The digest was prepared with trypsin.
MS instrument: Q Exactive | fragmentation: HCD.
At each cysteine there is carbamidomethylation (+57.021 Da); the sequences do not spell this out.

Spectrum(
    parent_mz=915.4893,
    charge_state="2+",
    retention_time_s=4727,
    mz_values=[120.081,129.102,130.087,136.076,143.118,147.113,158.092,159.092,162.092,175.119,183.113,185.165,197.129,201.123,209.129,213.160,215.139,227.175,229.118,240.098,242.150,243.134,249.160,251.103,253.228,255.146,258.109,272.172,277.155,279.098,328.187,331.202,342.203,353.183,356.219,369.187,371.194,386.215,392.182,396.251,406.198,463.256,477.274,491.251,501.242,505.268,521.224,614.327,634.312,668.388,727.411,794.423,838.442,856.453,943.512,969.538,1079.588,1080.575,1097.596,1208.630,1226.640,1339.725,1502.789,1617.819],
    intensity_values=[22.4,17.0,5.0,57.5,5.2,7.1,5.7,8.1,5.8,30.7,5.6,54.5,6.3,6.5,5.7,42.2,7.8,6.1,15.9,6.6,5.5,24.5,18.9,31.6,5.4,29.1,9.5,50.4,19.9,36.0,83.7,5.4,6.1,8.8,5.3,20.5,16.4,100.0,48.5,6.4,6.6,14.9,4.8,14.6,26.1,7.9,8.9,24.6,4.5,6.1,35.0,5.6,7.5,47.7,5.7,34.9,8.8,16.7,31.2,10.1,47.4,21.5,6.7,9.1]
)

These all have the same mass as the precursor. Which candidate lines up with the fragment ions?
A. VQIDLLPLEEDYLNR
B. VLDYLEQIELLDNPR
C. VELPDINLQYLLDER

VLDYLEQIELLDNPR, choice B.

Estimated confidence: 99%
Assignments: y1 = 175.119 | y2 = 272.172 | y3 = 386.215 | y4 = 501.242 | y5 = 614.327 | y6 = 727.411 | y7 = 856.453 | y8 = 969.538 | y9 = 1097.596 | y10 = 1226.640 | y11 = 1339.725 | y12 = 1502.789 | y13 = 1617.819 | b2 = 213.160 | b3 = 328.187 | b4 = 491.251 | y1-17 = 158.092 | y2-17 = 255.146 | y3-17 = 369.187 | y7-18 = 838.442 | y9-18 = 1079.588 | y9-17 = 1080.575 | y10-18 = 1208.630 | a2 = 185.165 | a4 = 463.256 | int. LD-28 = 201.123 | int. LE-28 = 215.139 | int. LL = 227.175 | int. LD = 229.118 | int. EQ-18 = 240.098 | int. QI = 242.150 | int. LE = 243.134 | int. YL-28 = 249.160 | int. DY-28 = 251.103 | int. EQ = 258.109 | int. YL = 277.155 | int. DY = 279.098 | int. LLD = 342.203 | int. LEQ-18 = 353.183 | int. IEL = 356.219 | int. LEQ = 371.194 | int. LDY = 392.182 | int. YLE = 406.198 | int. LDYL = 505.268 | int. DYLE = 521.224 | imm Y = 136.076